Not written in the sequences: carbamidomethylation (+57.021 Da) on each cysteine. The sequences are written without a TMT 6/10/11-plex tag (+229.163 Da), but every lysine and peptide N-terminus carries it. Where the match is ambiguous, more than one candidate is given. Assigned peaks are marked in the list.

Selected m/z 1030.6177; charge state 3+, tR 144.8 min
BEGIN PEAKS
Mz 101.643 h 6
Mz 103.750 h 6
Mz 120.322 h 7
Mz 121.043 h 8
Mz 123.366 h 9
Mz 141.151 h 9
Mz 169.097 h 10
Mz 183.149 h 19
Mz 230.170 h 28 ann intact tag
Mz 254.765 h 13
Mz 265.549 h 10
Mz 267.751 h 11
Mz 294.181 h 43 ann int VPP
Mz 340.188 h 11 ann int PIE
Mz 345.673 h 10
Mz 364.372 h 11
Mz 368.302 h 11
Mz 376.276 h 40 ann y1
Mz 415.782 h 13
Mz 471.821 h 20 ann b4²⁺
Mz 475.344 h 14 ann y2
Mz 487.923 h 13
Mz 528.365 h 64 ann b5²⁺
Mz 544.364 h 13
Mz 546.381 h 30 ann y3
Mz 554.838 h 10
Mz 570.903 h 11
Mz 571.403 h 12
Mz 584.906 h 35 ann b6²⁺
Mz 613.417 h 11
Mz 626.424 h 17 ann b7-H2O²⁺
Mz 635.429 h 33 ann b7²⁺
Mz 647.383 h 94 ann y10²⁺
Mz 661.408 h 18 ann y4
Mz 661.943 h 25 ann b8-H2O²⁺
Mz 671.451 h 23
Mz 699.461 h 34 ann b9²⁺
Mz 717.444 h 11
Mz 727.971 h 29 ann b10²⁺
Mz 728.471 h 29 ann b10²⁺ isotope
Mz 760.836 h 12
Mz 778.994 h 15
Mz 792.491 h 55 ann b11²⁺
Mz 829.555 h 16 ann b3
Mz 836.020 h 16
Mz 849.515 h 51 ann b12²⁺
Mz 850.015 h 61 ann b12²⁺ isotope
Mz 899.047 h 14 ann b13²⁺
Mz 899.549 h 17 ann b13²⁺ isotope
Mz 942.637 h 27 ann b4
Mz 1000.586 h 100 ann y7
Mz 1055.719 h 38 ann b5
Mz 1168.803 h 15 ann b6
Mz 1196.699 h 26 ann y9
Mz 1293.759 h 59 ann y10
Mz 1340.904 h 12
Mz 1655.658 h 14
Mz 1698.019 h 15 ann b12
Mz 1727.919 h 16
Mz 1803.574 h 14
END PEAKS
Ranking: {"LKEIIITAGGENVPPVPIEDAVK": "99%"}
Molecular formula: C133[13C]12H244N29[15N]3O40
Calculated monoisotopic mass: 3088.8356 Da
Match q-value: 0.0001
Organism: Felis catus

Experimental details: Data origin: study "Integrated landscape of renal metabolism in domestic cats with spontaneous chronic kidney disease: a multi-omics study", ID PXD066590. Taxonomy: Felis catus. Sample details: material: kidney medulla. The proteins underwent trypsin digestion. Spectra were acquired on Orbitrap Fusion Lumos.